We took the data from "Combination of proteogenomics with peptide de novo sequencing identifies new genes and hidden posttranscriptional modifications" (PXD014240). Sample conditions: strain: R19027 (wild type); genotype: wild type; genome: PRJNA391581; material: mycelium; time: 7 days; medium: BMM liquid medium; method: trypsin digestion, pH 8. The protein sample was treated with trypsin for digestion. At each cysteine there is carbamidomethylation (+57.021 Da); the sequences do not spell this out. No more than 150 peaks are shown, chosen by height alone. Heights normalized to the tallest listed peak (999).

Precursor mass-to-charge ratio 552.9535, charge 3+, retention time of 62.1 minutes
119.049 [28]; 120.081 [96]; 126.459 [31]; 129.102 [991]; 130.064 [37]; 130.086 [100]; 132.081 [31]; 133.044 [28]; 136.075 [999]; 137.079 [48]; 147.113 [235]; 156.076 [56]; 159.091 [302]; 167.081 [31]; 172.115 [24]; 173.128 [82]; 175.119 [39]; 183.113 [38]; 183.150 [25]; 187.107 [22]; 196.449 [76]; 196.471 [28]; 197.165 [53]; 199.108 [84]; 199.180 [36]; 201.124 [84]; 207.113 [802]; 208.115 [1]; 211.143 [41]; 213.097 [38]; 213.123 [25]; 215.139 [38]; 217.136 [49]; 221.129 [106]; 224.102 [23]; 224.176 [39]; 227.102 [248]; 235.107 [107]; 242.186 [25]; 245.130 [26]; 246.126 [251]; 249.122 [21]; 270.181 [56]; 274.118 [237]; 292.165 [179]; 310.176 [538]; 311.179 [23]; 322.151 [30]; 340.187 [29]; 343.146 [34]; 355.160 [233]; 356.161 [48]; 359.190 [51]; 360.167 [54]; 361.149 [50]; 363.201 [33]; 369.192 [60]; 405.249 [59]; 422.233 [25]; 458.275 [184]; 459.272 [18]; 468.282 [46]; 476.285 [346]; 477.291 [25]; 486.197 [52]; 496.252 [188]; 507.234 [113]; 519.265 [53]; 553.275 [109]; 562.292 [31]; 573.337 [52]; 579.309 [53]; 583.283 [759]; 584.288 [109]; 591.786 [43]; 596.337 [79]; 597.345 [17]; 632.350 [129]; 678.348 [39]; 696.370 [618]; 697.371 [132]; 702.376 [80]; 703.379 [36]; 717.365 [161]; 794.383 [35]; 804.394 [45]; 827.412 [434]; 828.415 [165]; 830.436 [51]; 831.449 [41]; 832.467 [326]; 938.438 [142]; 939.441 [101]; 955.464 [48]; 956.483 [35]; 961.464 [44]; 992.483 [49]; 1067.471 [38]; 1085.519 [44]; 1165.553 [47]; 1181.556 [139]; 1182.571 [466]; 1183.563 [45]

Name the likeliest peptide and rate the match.
AYKLPEQMLSWYK - confident, 99%

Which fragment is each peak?
129.102: y1-H2O | 130.086: y1-NH3 | 136.075: Y immonium | 137.079: Y immonium 13C | 147.113: y1 | 159.091: W immonium | 173.128: internal LS-CO | 183.113: internal LS-H2O | 199.108: internal PE-CO | 201.124: internal LS | 207.113: a2 | 208.115: a2 13C | 211.143: internal LP | 217.136: internal ML-CO | 227.102: internal PE | 235.107: b2 | 242.186: internal KL | 245.130: internal ML | 274.118: internal SW | 292.165: y2-H2O | 310.176: y2 | 311.179: y2 13C | 340.187: internal LPE | 355.160: internal PEQ | 356.161: internal PEQ 13C | 363.201: b3 | 405.249: internal YKL | 458.275: b4-H2O | 468.282: internal KLPE | 476.285: b4 | 477.291: b4 13C | 486.197: internal PEQM | 496.252: y3 | 573.337: b5 | 583.283: y4 | 584.288: y4 13C | 678.348: y5-H2O | 696.370: y5 | 697.371: y5 13C | 702.376: b6 | 703.379: b6 13C | 827.412: y6 | 828.415: y6 13C | 830.436: b7 | 938.438: y7-NH3 | 939.441: y7-NH3 13C | 955.464: y7 | 961.464: b8 | 1067.471: y8-NH3 | 1181.556: y9